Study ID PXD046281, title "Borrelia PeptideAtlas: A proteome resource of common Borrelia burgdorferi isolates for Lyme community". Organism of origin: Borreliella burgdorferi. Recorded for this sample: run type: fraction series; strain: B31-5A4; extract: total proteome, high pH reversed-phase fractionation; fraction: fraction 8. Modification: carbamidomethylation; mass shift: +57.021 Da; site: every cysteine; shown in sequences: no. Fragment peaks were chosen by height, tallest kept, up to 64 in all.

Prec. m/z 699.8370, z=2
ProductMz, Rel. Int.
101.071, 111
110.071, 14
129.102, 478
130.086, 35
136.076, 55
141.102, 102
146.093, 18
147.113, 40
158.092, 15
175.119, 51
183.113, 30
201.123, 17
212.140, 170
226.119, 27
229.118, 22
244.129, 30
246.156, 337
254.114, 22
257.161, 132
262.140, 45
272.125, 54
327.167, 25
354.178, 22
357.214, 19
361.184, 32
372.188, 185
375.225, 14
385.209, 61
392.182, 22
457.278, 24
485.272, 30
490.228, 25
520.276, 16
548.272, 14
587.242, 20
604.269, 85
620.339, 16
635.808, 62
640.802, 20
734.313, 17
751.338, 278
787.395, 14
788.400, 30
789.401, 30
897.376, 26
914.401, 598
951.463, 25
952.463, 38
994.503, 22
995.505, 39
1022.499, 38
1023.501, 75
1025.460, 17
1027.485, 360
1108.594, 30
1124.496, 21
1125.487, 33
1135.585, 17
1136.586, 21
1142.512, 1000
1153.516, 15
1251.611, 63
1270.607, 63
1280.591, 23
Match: KN(deam)QLYM(ox)NLDN(deam)K, favoured; KNQ(deam)LYM(ox)NLDN(deam)K, outside chance
Annotation, assuming the first: 914.401 -> y7, 129.102 -> y1-H2O, 1027.485 -> y8, 751.338 -> y6, 372.188 -> b3, 101.071 -> Q immonium, 136.076 -> Y immonium, 262.140 -> y2, 147.113 -> y1, 1022.499 -> b8, 130.086 -> y1-NH3, 485.272 -> b4, 244.129 -> b2, 226.119 -> b2-H2O, 897.376 -> y7-NH3, 457.278 -> a4, 994.503 -> a8, 354.178 -> b3-H2O